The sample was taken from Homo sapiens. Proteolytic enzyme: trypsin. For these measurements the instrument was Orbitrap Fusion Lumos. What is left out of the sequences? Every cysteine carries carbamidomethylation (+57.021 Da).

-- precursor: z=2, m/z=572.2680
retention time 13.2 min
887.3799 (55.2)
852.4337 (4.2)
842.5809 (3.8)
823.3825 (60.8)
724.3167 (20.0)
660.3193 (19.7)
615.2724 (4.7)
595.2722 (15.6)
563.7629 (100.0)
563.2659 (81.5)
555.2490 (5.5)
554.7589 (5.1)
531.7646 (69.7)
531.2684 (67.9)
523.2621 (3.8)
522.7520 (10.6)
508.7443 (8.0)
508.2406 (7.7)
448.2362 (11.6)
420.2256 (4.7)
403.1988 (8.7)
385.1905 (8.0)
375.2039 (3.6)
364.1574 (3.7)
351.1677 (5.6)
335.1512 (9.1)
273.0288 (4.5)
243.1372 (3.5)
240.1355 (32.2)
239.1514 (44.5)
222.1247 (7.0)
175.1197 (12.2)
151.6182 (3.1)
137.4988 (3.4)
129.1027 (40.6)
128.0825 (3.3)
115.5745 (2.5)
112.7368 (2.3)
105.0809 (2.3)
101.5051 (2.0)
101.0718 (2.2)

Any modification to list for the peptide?
Yes, modified as follows: oxidation on M5.

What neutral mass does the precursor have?
The calculation (m/z − 1.00728) × 2 returns 1142.521 Da.

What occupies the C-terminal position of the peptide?
R, that is, arginine.

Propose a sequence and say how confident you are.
{"QKYEM[Oxidation]LCR": "almost certain, 99%"}

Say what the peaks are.
101.0718 a1
175.1197 y1
239.1514 b2-H2O
240.1355 b2-NH3
335.1512 y2
403.1988 b3-NH3
420.2256 b3
448.2362 y3
508.2406 y7++
508.7443 y7++ isotope
563.2659 precursor-H2O++
563.7629 precursor-NH3++
595.2722 y4
660.3193 y5-CH4SO
724.3167 y5
823.3825 y6-CH4SO
887.3799 y6

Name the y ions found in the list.
y1, y2, y3, y4, y5, y6 and y7.

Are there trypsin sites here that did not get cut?
Yes; the enzyme missed 1, after K2.

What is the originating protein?
Prolyl 4-hydroxylase subunit alpha-1 (P4HA1, P13674), residues 287 to 294.